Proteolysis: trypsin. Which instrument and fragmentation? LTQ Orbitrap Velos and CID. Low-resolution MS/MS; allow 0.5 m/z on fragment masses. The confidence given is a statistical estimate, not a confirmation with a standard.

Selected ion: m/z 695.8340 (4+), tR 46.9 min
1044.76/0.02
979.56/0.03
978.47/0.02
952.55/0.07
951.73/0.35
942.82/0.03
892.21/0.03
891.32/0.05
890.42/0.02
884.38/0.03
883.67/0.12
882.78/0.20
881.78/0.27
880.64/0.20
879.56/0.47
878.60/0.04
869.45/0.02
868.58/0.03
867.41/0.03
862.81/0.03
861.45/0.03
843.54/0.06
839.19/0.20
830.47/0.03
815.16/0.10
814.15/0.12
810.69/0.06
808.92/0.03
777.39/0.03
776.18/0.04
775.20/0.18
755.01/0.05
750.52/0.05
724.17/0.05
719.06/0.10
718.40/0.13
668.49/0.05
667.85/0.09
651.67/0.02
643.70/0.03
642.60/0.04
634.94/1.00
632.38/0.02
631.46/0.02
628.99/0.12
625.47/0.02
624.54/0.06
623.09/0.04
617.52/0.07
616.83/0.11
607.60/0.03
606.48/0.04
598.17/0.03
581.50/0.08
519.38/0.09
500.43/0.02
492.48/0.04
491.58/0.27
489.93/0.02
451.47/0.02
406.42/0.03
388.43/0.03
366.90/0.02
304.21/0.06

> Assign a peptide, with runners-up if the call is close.
* (itraq8)-TISSGEPQGALTSTM(ox)THNEDLDR - high

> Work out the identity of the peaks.
mz,ion
519.38,b2
581.50,b9 2+
606.48,b3
616.83,b10 2+
634.94,y17 3+
667.85,y11 2+
718.40,y12 2+
750.52,b5
775.20,y13 2+
839.19,y15 2+
861.45,b6-H2O
879.56,b6
880.64,b6 isotope
951.73,y17 2+

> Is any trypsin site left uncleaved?
Count: 0.

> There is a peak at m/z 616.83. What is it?
Peak at m/z 616.83, assigned b10 2+: the first 10 residues (TISSGEPQGA), charge 2+.

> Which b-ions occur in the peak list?
b2, b3, b5, b6, b9 and b10.